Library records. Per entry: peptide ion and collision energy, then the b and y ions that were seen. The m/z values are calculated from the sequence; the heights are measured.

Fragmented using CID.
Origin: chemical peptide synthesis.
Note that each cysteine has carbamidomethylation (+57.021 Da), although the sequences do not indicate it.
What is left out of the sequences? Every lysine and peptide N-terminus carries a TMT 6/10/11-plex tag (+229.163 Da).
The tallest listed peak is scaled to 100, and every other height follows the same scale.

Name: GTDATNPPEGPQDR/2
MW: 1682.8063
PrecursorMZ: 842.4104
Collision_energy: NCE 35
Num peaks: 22
287.192 3 b1
388.239 5 b2
503.266 83 b3
515.257 4 y4
555.762 7 y10++
572.279 79 y5
574.303 10 b4
675.351 16 b5
701.321 4 y6
789.394 100 b6
798.374 10 y7
886.447 8 b7
895.427 73 y8
1009.470 12 y9
1110.517 10 y10
1112.542 47 b9
1169.564 5 b10
1181.555 71 y11
1296.582 4 y12
1394.675 1 b12
1397.629 2 y13
1509.702 22 b13

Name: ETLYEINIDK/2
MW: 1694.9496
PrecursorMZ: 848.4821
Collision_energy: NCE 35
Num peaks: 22
359.213 26 b1
376.276 100 y1
416.260 7 y5++
460.260 31 b2
491.303 25 y2
562.313 2 y7++
573.345 42 b3
604.387 21 y3
618.855 2 y8++
669.379 5 y9++
718.430 58 y4
736.408 44 b4
831.514 66 y5
865.450 76 b5
960.556 40 y6
978.535 48 b6
1092.578 27 b7
1123.620 54 y7
1205.661 20 b8
1236.704 20 y8
1320.688 89 b9
1337.751 31 y9

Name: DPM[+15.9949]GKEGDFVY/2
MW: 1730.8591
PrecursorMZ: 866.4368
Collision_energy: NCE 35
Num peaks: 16
345.197 51 b1
502.286 1 b5++
566.807 9 b6++
572.298 4 y8++
589.285 2 b3
595.318 3 b7++
645.815 3 y9++
646.307 1 b4
652.831 100 b8++
694.342 27 y10++
726.366 27 b9++
775.900 71 b10++
1003.565 2 b5
1086.567 3 y7
1143.588 7 y8
1387.677 48 y10

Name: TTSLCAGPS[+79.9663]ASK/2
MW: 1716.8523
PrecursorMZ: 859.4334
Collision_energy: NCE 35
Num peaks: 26
331.218 13 b1
376.276 59 y1
428.212 5 y6++
432.266 14 b2
463.308 18 y2
519.298 20 b3
534.345 64 y3
543.746 11 y8++
600.288 8 y9++
632.382 39 b4
643.804 14 y10++
694.328 12 y11++
701.343 47 y4
792.412 100 b5
798.396 24 y5
863.449 16 b6
920.471 49 b7
926.455 25 y7
1017.524 1 b8
1086.485 62 y8
1184.522 6 b9
1199.569 5 y9
1255.559 2 b10
1286.601 6 y10
1342.591 8 b11
1387.649 6 y11

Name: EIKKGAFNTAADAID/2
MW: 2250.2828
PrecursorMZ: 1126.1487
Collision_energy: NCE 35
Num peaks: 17
731.473 2 b7++
788.495 7 b8++
829.555 3 b3
839.019 7 b9++
874.537 9 b10++
890.504 1 y13++
910.056 8 b11++
947.046 2 y14++
967.569 100 b12++
1003.088 28 b13++
1059.630 18 b14++
1186.813 2 b4
1243.834 1 b5
1314.871 2 b6
1422.743 1 y12
1461.940 1 b7
1780.000 1 y13

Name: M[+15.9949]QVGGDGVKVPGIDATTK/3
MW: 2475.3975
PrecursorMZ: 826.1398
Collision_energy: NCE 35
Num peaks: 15
376.276 8 y1
649.408 50 y4
673.879 25 b9++
723.413 67 b10++
744.464 17 y10++
764.435 17 y5
793.998 25 y11++
800.450 8 b12++
833.402 17 b6
914.506 33 b14++
937.043 25 y15++
986.578 8 y16++
1031.593 100 y8
1050.607 8 y17++
1130.662 17 y9

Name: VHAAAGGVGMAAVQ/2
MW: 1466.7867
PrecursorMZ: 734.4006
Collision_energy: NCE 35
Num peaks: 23
246.145 2 y2
397.230 1 b7++
446.764 3 b8++
466.298 1 b2
475.274 11 b9++
537.335 1 b3
540.795 15 b10++
576.281 38 y6
608.372 4 b4
611.832 100 b12++
661.366 48 b13++
675.349 2 y7
679.409 5 b5
789.392 2 y9
793.452 2 b7
860.429 2 y10
892.520 8 b8
931.467 1 y11
949.542 4 b9
1080.582 4 b10
1151.619 4 b11
1222.656 5 b12
1321.725 2 b13

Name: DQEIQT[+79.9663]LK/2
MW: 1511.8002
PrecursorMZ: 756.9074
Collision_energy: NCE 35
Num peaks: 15
345.197 24 b1
376.276 45 y1
399.720 2 y4++
473.256 11 b2
489.360 100 y2
602.298 30 b3
670.374 4 y3
715.382 27 b4
798.432 1 y4
843.441 25 b5
911.516 8 y5
1024.455 1 b6
1040.559 18 y6
1137.539 3 b7
1168.618 2 y7

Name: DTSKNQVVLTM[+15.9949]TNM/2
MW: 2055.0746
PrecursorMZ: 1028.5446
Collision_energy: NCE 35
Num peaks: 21
345.197 13 b1
613.232 7 y5
616.356 40 b7++
665.890 73 b8++
722.432 93 b9++
726.316 7 y6
772.956 73 b10++
805.926 20 y12++
825.384 13 y7
846.474 27 b11++
856.450 13 y13++
890.535 7 b4
896.998 40 b12++
954.019 100 b13++
1004.578 13 b5
1132.636 20 b6
1231.705 53 b7
1330.773 73 b8
1443.857 47 b9
1544.905 13 b10
1711.892 13 y13

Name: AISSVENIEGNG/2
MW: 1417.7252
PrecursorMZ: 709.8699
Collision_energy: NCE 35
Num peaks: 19
247.104 5 y3
301.207 12 b1
376.146 26 y4
414.291 18 b2
489.230 6 y5
501.323 7 b3
588.355 26 b4
603.273 13 y6
687.424 48 b5
732.316 11 y7
816.466 28 b6
831.384 2 y8
918.416 2 y9
930.509 28 b7
1005.448 6 y10
1043.593 100 b8
1118.532 2 y11
1172.636 27 b9
1229.657 9 b10

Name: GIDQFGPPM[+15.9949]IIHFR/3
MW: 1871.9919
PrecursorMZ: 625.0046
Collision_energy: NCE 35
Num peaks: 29
230.127 15 y3++
287.192 3 b1
322.187 13 y2
343.211 5 y5++
400.276 7 b2
416.729 2 y6++
459.246 25 y3
465.255 11 y7++
513.781 71 y8++
515.303 32 b3
542.292 49 y9++
572.330 24 y4
643.361 51 b4
679.856 6 y11++
685.414 13 y5
737.369 3 y12++
776.413 20 b12++
790.430 37 b5
793.911 4 y13++
832.450 7 y6
847.451 100 b6
849.947 16 b13++
929.503 38 y7
944.504 3 b7
1026.555 14 y8
1083.577 9 y9
1188.592 1 b9
1301.676 1 b10
1414.760 1 b11

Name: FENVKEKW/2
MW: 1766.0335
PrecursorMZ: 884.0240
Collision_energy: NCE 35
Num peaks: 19
377.239 6 b1
506.281 14 b2
524.831 2 y4++
538.829 5 b5++
562.355 28 y2
574.366 3 y5++
603.350 11 b6++
620.324 15 b3
631.387 24 y6++
691.398 19 y3
695.908 4 y7++
719.393 11 b4
781.979 100 b7++
1048.656 26 y4
1076.651 14 b5
1147.724 8 y5
1205.693 30 b6
1261.767 18 y6
1390.809 12 y7